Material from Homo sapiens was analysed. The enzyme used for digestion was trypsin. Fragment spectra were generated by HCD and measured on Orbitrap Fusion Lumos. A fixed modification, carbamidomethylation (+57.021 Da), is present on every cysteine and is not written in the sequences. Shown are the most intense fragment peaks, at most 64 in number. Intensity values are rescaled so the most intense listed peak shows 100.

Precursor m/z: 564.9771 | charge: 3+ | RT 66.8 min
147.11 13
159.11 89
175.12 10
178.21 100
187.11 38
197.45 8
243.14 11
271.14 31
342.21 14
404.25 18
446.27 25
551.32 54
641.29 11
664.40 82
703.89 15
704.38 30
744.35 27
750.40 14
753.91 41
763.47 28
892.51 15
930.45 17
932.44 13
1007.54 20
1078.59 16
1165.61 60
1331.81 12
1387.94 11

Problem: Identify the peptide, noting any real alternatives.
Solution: SVVK(gg)SADEVLFTGVK 99%

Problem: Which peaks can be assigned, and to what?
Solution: 147.11 y1; 404.25 y4; 551.32 y5; 664.40 y6; 763.47 y7; 892.51 y8; 1007.54 y9; 1078.59 y10; 1165.61 y11; 704.38 y12++; 753.91 y13++; 187.11 b2; 930.45 b8; 159.11 a2; 342.21 VK(gg) internal